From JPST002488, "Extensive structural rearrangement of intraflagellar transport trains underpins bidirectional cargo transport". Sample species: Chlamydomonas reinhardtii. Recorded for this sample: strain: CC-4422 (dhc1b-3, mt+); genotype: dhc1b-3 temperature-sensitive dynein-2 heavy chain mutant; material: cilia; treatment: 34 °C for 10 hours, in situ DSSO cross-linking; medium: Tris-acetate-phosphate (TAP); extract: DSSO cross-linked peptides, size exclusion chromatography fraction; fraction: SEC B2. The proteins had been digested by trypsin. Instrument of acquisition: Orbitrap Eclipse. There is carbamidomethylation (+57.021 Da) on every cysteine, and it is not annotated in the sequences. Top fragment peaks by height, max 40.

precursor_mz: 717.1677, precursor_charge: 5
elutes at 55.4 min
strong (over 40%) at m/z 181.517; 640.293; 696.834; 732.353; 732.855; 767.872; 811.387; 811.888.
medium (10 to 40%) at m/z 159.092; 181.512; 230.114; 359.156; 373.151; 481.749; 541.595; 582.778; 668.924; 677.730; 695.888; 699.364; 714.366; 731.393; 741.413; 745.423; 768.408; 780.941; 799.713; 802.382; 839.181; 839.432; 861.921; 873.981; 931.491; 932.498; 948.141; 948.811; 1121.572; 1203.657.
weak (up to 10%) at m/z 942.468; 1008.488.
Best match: TQEGVLLLAAGSHLVAWDVSAALDSDGHGHSALQR
Conf.: 90%
Lower-ranked matches: n/a
Elemental formula: C155H245N47O51
Explained intensity: 65%
Backbone bonds with an ion: 16 of 34
Protein's organism: Chlamydomonas reinhardtii
Stretches of unproven order: T1-Q2, G4-L7, L8-L14, S25-D26, G27-H28, G29-R35
Peak identities: immonium W = 159.092, b2 = 230.114, b3 = 359.156, AWD internal = 373.151, y9 2+ = 481.749, y11 2+ = 582.778, y12 2+ = 640.293, b14 2+ = 695.888, y13 2+ = 696.834, y14 2+ = 732.353, y14 2+ isotope = 732.855, b7 = 741.413, b15 2+ = 745.423, y15 2+ = 767.872, y7 = 768.408, b16 2+ = 780.941, y16-H2O 2+ = 802.382, y16 2+ = 811.387, y16 2+ isotope = 811.888, b17 2+ = 873.981, b18 2+ = 931.491